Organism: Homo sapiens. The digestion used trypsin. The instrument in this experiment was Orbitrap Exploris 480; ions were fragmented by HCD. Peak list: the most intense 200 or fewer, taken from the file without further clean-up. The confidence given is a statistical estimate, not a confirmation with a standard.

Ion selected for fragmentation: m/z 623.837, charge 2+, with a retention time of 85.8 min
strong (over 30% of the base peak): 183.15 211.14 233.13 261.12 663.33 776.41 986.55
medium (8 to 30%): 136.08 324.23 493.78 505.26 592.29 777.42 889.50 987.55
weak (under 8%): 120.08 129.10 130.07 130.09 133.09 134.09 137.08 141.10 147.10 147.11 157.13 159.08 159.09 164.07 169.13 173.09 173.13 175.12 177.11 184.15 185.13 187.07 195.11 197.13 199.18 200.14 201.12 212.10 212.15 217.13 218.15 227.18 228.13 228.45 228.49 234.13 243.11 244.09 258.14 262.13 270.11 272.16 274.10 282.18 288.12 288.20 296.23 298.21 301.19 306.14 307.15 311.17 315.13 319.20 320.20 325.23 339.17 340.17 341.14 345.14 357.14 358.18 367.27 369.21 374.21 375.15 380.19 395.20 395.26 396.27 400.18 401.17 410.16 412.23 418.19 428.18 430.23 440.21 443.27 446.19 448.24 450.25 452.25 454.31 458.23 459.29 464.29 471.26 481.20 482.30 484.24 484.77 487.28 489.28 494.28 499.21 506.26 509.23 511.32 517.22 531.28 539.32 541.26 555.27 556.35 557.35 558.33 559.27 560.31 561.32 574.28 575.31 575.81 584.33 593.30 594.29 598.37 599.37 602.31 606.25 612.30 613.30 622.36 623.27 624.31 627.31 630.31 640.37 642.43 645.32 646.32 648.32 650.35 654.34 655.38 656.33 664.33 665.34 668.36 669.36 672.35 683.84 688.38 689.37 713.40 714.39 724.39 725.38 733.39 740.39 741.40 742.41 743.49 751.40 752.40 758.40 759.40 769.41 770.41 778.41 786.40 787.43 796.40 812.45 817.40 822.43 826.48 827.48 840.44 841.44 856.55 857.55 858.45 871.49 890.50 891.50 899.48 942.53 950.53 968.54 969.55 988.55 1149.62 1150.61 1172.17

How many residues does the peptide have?
12 amino acid residues.

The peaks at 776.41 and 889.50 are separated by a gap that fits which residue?
Observed 113.09, residue mass 113.08, matched to leucine or isoleucine (L/I).

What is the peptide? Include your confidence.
{"PYPILASGETAK": 0.99}

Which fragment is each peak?
233.13  a2
986.55  y10
776.41  y8
183.15  PI-CO internal
663.33  y7
211.14  PI internal
261.12  b2
987.55  y10 iso1
592.29  y6
493.78  y10²⁺
889.50  y9
136.08  imm. Y
777.42  y8 iso1
324.23  PIL internal
505.26  y5
319.20  y3
234.13  a2 iso1
664.33  y7 iso1
890.50  y9 iso1
395.26  PILA internal
968.54  y10-H2O
494.28  y10²⁺ iso1
129.10  y1-H2O
358.18  b3
147.11  y1
1149.62  y11
218.15  y2
758.40  y8-H2O
575.31  y11²⁺
593.30  y6 iso1
184.15  PI-CO internal iso1
645.32  y7-H2O
262.13  b2 iso1
130.09  y1-NH3
448.24  y4
471.26  b4
482.30  PILAS internal
988.55  y10 iso2
374.21  YPI internal
574.28  y6-H2O
212.15  PI internal iso1
199.18  IL-CO internal
969.55  y10-H2O iso1
506.26  y5 iso1
345.14  ASGE internal
1150.61  y11 iso1
274.10  SGE internal
227.18  IL internal
201.12  y2-NH3
325.23  PIL internal iso1
430.23  y4-H2O
778.41  y8 iso2
200.14  y2-H2O
375.15  SGET internal
871.49  y9-H2O
484.77  y10-H2O²⁺
575.81  y11²⁺ iso1
539.32  PILASG internal
137.08  imm. Y iso1
759.40  y8-H2O iso1
185.13  LA internal
187.07  GE internal
301.19  y3-H2O
288.12  GET internal
173.09  TA internal
159.08  AS internal
298.21  ILA internal
320.20  y3 iso1
655.38  b6
396.27  PILA internal iso1
665.34  y7 iso2
272.16  LAS internal
157.13  LA-CO internal
891.50  y9 iso2
270.11  GET-H2O internal
646.32  y7-H2O iso1
243.11  b2-H2O

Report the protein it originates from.
Zinc finger protein 362 (ZNF362, Q5T0B9), residues 211 to 222.

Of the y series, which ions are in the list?
y1, y2, y3, y4, y5, y6, y7, y8, y9, y10 and y11.